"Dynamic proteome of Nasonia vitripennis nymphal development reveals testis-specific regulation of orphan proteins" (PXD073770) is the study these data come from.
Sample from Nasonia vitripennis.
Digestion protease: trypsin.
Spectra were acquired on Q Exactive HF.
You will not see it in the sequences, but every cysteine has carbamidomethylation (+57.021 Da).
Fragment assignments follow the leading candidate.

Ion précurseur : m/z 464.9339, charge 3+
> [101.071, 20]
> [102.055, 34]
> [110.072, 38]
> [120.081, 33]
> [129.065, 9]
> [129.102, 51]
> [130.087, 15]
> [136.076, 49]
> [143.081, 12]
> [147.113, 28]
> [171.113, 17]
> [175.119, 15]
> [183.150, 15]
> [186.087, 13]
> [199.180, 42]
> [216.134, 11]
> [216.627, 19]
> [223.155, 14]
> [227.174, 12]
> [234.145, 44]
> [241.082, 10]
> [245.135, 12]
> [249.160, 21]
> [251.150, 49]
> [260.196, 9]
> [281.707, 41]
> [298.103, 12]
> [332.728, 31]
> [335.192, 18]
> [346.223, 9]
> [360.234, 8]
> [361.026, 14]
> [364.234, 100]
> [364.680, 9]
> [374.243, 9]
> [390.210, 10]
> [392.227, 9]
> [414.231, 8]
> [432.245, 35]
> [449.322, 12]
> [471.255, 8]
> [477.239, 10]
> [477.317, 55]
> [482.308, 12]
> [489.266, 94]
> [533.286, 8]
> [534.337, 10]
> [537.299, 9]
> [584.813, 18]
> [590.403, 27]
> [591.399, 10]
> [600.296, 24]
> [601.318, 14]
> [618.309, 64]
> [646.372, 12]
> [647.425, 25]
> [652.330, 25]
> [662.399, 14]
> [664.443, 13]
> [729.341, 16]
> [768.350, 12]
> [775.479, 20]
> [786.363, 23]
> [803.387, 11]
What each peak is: 147.11 (y1); 234.15 (y2); 335.19 (y3); 432.25 (y4); 216.63 (y4^2); 489.27 (y5); 245.14 (y5^2); 618.31 (y6); 803.39 (y8); 227.17 (b2); 364.23 (b3); 477.32 (b4); 590.40 (b5); 647.43 (b6); 775.48 (b7); 129.10 (y1-H2O); 130.09 (y1-NH3); 216.13 (y2-H2O); 414.23 (y4-H2O); 471.26 (y5-H2O); 600.30 (y6-H2O); 729.34 (y7-NH3); 364.68 (y7-H2O^2); 786.36 (y8-NH3); 346.22 (b3-H2O); 199.18 (a2); 449.32 (a4); 171.11 (internal LG); 186.09 (internal GQ); 223.16 (internal LH-CO); 251.15 (internal LH); 101.07 (Q immonium); 102.06 (E immonium); 110.07 (H immonium)
Putative peptide: ILHLLGQEGPTSK
ID confidence: 99%
Chemical formula: C62H105N17O19 | Calculated monoisotopic mass: 1391.7773 Da | Error: +1.9 ppm | Explained intensity: 67% | Bonds covered: 11 of 12 | Observed mass: 1391.780 Da | Order not fixed by the main ion series: none